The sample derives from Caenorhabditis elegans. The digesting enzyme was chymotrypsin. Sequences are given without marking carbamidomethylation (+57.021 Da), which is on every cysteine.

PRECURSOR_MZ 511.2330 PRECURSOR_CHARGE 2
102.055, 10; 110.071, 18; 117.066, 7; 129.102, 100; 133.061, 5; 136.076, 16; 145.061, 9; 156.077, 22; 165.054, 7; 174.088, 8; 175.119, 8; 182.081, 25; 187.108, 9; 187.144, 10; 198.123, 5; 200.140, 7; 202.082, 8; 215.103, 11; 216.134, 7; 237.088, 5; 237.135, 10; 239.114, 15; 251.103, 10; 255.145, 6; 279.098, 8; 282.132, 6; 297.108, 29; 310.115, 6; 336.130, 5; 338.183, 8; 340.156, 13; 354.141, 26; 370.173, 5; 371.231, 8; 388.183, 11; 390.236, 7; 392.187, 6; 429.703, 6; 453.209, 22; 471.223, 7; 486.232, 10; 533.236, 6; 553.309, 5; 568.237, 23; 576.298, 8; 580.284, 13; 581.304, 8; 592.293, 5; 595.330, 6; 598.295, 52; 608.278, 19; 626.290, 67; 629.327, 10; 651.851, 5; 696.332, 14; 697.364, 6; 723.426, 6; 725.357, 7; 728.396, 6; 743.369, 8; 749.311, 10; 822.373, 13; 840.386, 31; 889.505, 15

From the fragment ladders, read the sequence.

The precursor has m/z 511.2330 and charge 2+, which gives a neutral mass of 1020.451 Da.

For the y series, read from the C-terminus and start from water plus a proton (19.018):
y1 182.081: +163.063 = Y
y2 297.108: +115.027 = D
y4 533.236: +236.128 = a mass that would fit H + V
y6 749.311: +216.075 = a mass that would fit D + T, or E + S
The gap from the last y ion to the whole peptide (MH+) is 272.15, which corresponds to an unread stretch

b-ion series, N-terminus onward, starting at 1.007 (a proton):
b2 145.061: +144.054 = a mass that would fit G + S
b4 388.183: +243.122 = a mass that would fit D + K, or R + S
b6 626.290: +238.107 = a mass that would fit H + T
b7 725.357: +99.067 = V
b8 840.386: +115.029 = D
Interval from the last b ion to the full peptide (MH+ less H2O): 163.06 = Y

The complement of y 749.311 lies 128.09 from b 145.061: K
The complement of y 749.311 lies 115.03 from b 388.183: D
The complement of y 533.236 lies 101.05 from b 388.183: T
The complement of y 533.236 lies 137.06 from b 626.290: H

Reading, N- to C-terminus: <gap 144.054>KDTHVDY (unresolved stretches are given as masses).

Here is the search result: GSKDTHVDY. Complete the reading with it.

- GS: calculated 144.053, observed 144.054
Whole peptide: calculated 1020.451 Da, measured 1020.451.

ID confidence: 99%
Fragment matches:
- y1, 182.081
- y2, 297.108
- y4, 533.236
- y6, 749.311
- b2, 145.061
- b4, 388.183
- b6, 626.290
- b7, 725.357
- b8, 840.386
- y2-H2O, 279.098
- b3-H2O, 255.145
- b4-H2O, 370.173
- b5-H2O, 471.223
- b6-H2O, 608.278
- b8-H2O, 822.373
- a2, 117.066
- a6, 598.295
- a7, 697.364
- internal-DTH-H2O, 336.130
- internal-THV, 338.183
- internal-DTH, 354.141
- internal-DTHV, 453.209
- imm. H, 110.071
- imm. Y, 136.076